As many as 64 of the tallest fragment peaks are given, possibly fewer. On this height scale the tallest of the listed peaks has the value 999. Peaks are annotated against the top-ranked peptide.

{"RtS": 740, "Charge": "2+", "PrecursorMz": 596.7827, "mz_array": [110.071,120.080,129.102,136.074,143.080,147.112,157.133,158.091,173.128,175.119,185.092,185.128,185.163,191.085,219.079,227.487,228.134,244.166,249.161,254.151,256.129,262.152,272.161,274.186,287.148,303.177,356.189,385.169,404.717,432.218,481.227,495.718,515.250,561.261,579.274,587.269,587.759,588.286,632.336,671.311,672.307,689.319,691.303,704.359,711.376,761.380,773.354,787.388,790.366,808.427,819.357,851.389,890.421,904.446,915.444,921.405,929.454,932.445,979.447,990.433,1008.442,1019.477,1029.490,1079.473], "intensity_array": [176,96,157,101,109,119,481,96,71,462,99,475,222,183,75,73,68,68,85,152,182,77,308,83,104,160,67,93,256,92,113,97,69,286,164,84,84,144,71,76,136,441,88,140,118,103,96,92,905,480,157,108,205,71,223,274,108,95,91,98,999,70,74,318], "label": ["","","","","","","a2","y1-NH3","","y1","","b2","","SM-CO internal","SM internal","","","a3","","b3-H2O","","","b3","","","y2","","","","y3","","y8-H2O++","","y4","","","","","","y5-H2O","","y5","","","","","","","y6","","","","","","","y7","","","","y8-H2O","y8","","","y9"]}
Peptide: LASMTQEEQR
Match confidence: very strong, 99%
Mods: none; Bond coverage: 9 of 9; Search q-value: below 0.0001; Residues whose order the peaks leave open: none

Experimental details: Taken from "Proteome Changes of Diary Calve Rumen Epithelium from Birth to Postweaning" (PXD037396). Sample origin: Bos taurus. Recorded for this sample: strain: Holstein; material: rumen epithelium. Proteins were proteolysed with trypsin. The measurements used Q Exactive HF as the mass spectrometer and HCD for fragmentation.